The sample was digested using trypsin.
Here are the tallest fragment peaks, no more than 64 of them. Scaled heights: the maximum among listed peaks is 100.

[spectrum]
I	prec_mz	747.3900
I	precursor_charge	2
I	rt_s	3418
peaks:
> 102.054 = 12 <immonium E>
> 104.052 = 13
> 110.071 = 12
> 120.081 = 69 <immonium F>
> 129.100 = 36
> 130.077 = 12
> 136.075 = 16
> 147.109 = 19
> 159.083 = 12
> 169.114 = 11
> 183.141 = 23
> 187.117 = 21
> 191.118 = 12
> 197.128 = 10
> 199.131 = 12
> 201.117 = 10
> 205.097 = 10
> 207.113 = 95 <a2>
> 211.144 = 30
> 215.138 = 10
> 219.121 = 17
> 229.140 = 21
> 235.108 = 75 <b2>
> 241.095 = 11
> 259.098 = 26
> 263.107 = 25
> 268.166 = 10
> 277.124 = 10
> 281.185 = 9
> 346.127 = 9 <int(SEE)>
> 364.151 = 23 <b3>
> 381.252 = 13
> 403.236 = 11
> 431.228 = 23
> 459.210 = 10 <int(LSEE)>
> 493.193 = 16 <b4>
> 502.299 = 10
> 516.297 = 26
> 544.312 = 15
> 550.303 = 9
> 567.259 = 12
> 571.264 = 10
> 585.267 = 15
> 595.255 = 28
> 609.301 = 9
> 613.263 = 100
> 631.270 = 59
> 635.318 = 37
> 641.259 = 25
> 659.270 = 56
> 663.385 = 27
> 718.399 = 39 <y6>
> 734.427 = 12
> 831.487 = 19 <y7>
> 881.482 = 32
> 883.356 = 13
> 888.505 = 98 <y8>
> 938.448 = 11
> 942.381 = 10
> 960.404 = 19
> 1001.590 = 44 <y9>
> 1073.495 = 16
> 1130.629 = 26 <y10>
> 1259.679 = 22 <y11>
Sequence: SFEELGLSEELLK - 99%
Monoisotopic mass: 1492.7661 Da
Intensity explained: 36%
Bond coverage: 6 of 12
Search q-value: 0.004
Precursor neutral mass: 1492.765 Da